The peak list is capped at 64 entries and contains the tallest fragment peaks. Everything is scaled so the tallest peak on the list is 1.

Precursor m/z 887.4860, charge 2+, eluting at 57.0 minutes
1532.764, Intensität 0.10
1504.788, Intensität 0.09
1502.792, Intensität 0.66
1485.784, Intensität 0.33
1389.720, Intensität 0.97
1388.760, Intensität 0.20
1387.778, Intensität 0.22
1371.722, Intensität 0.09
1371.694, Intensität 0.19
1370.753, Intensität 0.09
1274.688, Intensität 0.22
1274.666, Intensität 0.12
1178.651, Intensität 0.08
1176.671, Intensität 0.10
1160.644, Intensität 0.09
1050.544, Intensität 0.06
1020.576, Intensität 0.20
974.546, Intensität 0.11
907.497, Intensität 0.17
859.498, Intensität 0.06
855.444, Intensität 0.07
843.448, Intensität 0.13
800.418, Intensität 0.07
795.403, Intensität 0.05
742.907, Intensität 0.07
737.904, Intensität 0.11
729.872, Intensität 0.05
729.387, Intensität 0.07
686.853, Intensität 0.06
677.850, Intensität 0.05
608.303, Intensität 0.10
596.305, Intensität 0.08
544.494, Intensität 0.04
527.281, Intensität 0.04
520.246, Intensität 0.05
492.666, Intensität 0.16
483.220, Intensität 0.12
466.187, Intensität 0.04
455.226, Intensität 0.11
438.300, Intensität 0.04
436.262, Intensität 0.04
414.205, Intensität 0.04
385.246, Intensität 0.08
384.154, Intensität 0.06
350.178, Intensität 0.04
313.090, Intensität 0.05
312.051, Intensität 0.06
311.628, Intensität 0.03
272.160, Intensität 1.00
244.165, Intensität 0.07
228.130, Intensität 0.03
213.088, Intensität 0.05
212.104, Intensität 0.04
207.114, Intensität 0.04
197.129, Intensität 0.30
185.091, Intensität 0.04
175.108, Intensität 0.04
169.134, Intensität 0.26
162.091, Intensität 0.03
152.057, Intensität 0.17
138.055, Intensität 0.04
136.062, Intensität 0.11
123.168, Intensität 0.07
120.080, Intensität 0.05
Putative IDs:
* DPNGVIKHLSVNDLPVG | high
Modified residues: none
Chemical formula: C78H128N22O25
Share of listed intensity explained: 61%
Cleavages seen: 10 of 16
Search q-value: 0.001
Source protein: Thioredoxin-dependent peroxide reductase, mitochondrial (PRDX3, P30048)
Species: Homo sapiens
Stretches of unproven order: D1-P2, N3-G4, K7-L9, S10-V11, V16-G17
Peak identities:
175.11  y2+
272.16  y3+
385.25  y4+
800.42  y8+
1178.65  y11+
213.09  b2+
384.15  b4+
483.22  b5+
596.31  b6+
974.55  b9+
1160.64  b11+
1274.69  b12+
1389.72  b13+
1502.79  b14+
843.45  b8-H2O+
1371.69  b13-H2O+
686.85  b13-NH3++
1485.78  b14-NH3+
185.09  a2+
455.23  a5+
169.13  PV-CO internal
197.13  PV internal
212.10  PN internal

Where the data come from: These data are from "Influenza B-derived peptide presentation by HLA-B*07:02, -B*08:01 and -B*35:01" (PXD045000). The sample derives from Homo sapiens. The sample: strain: C1R.B*35:01; material: B-lymphoblastoid cells; genotype: transfected with HLA-B*35:01; treatment: uninfected; extract: HLA class I peptides immunopurified with W6/32 antibody; fraction: pool 3. No protease digestion was performed before the peptides were measured. Acquired on Q Exactive.